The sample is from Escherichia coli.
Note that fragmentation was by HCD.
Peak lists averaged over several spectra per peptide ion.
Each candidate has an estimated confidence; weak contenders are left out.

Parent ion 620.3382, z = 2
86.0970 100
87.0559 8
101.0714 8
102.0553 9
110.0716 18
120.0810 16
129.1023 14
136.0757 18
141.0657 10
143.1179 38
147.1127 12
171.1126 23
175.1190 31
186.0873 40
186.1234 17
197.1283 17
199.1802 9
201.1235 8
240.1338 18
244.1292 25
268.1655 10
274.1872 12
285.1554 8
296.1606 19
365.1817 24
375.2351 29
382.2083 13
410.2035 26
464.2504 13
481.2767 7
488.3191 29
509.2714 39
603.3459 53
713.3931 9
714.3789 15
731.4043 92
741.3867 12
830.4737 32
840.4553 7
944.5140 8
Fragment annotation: y1 (175.1190) | y2 (274.1872) | y3 (375.2351) | y4 (488.3191) | y5 (603.3459) | y6 (731.4043) | y7 (830.4737) | y8 (944.5140) | b3 (296.1606) | b4 (410.2035) | b5 (509.2714) | y6-H2O (713.3931) | y6-NH3 (714.3789) | y8-NH3++ (464.2504) | a2 (197.1283) | a3 (268.1655) | a4 (382.2083) | a5 (481.2767) | int. AN (186.0873) | int. TV (201.1235) | int. ANV (285.1554) | imm(L/I) (86.0970) | imm(N) (87.0559) | imm(Q) (101.0714)
Peptide call: E[Glu->pyro-Glu]LANVQDLTVR 99%
Chemical formula: C53H90N16O18 | Matched intensity: 70% | Bond coverage: 8 of 10 | Source protein: Ribose import binding protein RbsB (rbsB, P02925) | Residues: 71-81 | Organism: Escherichia coli | Residues the ladder does not order: E1-A3